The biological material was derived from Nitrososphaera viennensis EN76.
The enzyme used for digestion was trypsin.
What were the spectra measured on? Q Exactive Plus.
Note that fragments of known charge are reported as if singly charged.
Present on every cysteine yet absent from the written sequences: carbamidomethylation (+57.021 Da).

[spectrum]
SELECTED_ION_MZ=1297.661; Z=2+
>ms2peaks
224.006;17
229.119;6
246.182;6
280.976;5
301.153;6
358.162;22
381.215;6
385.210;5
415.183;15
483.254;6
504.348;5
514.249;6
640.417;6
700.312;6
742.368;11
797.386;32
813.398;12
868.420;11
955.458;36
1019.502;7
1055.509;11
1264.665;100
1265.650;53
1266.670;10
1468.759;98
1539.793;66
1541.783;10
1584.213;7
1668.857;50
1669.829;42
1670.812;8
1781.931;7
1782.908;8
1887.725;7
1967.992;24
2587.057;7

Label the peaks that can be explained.
246.18 = y2+, 797.39 = y7+, 868.42 = y8+, 955.46 = y9+, 1264.67 = y12+, 1468.76 = y14+, 1539.79 = y15+, 1668.86 = y16+, 1781.93 = y17+, 1967.99 = y19+, 229.12 = b2+, 358.16 = b3+, 742.37 = b7+, 813.40 = b8+, 1055.51 = b10+, 385.21 = internal-LGVD, 415.18 = internal-DELG

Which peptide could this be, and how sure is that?
LDELGVDAIEAGFPIVSAGEMYAVK, 99%

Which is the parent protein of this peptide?
2-isopropylmalate synthase (leuA, A0A060HHN8), residues 36 to 60.

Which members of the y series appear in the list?
y2, y7, y8, y9, y12, y14, y15, y16, y17 and y19.

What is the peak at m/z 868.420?
At m/z 868.420: y8+, corresponding to the last 8 residues (AGEMYAVK), charge 1+.

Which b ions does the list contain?
b2, b3, b7, b8 and b10.